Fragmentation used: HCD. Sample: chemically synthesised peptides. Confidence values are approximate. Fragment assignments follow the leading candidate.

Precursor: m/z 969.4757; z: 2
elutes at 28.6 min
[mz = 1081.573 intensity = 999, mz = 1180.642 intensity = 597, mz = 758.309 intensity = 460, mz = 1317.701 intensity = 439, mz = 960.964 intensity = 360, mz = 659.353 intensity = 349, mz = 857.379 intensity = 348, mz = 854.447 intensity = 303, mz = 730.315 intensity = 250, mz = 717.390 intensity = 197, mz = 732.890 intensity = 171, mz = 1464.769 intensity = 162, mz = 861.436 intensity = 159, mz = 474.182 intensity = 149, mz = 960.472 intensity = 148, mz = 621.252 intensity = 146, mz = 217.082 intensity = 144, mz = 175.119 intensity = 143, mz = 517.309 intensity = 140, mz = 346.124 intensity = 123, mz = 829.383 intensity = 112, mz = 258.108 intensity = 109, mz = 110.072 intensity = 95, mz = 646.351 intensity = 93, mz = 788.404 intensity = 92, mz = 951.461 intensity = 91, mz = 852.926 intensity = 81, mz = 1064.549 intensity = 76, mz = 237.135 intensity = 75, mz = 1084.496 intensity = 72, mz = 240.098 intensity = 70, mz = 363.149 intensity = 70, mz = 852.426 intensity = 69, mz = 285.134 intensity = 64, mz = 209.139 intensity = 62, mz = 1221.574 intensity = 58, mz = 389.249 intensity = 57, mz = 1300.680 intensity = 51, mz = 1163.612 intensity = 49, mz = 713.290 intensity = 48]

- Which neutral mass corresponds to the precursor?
  By the relation M = (m/z − 1.00728) × 2, M is 1936.937 Da.

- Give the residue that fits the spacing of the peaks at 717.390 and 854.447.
  With a residue mass of 137.059, histidine (H) matches the gap of 137.057.

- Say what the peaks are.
  Imm-H (110.072), y1 (175.119), int. HV-CO (209.139), b2 (217.082), int. HV (237.135), int. EQ-H2O (240.098), int. EQ (258.108), int. FH (285.134), b3 (346.124), y3 (389.249), b4 (474.182), y4 (517.309), b5 (621.252), y5 (646.351), y11²⁺ (659.353), y6 (717.390), a6 (730.315), y12²⁺ (732.890), b6 (758.309), y13-NH3²⁺ (788.404), a7 (829.383), y14-H2O²⁺ (852.426), y14-NH3²⁺ (852.926), y7 (854.447), b7 (857.379), y14²⁺ (861.436), y8-NH3 (951.461), prec-H2O²⁺ (960.472), prec-NH3²⁺ (960.964), y9-NH3 (1064.549), y9 (1081.573), b9 (1084.496), y10-NH3 (1163.612), y10 (1180.642), b10 (1221.574), y11-NH3 (1300.680), y11 (1317.701), y12 (1464.769)

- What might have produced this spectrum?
  1) SEEQFHVINHAEQTLR: confident, 99%

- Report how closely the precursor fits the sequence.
  Theoretical m/z = 969.4768, thus error = -1.2 ppm.